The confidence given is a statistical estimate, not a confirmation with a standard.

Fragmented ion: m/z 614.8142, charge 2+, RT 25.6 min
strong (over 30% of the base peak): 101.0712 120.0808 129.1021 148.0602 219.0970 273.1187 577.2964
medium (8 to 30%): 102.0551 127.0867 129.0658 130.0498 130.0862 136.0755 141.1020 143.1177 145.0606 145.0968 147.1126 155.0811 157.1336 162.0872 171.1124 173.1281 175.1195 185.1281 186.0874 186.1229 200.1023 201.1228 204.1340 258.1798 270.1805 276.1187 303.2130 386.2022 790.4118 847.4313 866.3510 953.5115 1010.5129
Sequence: VAGGPGGGVPDAFK
Match confidence: probable, 90%
Next best: nothing close
PTMs: none
Molecular formula: C55H85N15O17
Theoretical neutral mass: 1227.6248 Da
Mass error: -8.9 ppm
Explained intensity: 27%
Order taken from the database: V1-A2, G3-P5, G7-V9, P10-F13
Marked peaks: 120.0808 [immonium F]; 129.1021 [y(1)-H2O]; 130.0862 [y(1)-NH3]; 143.1177 [a(2)]; 147.1126 [y(1)]; 171.1124 [b(2)]; 186.0874 [int AGG]; 577.2964 [y(5)]; 790.4118 [y(8)]; 847.4313 [y(9)]

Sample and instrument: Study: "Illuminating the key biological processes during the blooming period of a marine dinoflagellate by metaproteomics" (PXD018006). This one is from Prorocentrum donghaiense. Sample conditions: material: cells (field phytoplankton); setting: coastal sea, dinoflagellate bloom area; extract: tryptic peptides, high-pH reversed-phase fraction. Cleaved with trypsin. Spectra were recorded on Q Exactive HF using HCD fragmentation.